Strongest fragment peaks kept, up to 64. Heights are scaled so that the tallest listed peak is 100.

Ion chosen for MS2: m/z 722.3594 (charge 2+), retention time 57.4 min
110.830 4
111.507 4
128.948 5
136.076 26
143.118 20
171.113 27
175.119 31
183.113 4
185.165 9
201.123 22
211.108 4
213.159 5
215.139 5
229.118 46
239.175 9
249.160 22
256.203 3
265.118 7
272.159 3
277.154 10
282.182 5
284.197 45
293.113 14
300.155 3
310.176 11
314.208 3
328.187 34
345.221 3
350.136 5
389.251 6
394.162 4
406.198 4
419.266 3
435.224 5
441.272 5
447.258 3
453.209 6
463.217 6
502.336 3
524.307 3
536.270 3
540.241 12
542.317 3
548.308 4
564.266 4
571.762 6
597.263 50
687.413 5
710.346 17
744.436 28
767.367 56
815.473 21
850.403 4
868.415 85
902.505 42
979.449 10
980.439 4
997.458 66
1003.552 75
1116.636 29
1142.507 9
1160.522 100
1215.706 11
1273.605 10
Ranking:
* GLIYETGLGSYDR - 99%
Mods: none
Elemental formula: C64H98N16O22
Error: +0.1 ppm
Backbone bonds with an ion: 10 of 12
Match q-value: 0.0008
From protein: Outer membrane porin (Pden_2763, A1B5Q3)
Observed mass: 1442.704 Da
Termini: one end was not made by the enzyme
Labelled peaks:
y(10): 1160.522
y(8): 868.415
y(9): 997.458
y(7): 767.367
y(5): 597.263
b(3): 284.197
y(1): 175.119
b(2): 171.113
imm(Y): 136.076
internal IY-CO: 249.160
a(2): 143.118
y(6): 710.346
internal YE: 293.113
y(4): 540.241
y(9)-H2O: 979.449
internal IY: 277.154
y(11): 1273.605
y(10)-H2O: 1142.507
internal YE-CO: 265.118
y(10)-H2O++: 571.762
y(3): 453.209
y(9)-NH3: 980.439
internal IYE: 406.198
y(8)-H2O: 850.403
internal YET: 394.162
b(4): 447.258
internal TGL: 272.159
a(3): 256.203
a(4): 419.266

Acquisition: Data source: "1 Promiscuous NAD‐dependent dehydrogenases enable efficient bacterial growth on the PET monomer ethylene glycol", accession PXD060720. In terms of species, the sample is from Paracoccus denitrificans SD1. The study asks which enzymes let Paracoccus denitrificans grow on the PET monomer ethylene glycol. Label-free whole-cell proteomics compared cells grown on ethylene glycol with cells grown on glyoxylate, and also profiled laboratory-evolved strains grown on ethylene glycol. Conditions of this sample: material: cells. Digestion: trypsin. Spectra from Orbitrap Exploris 480, fragmentation method HCD.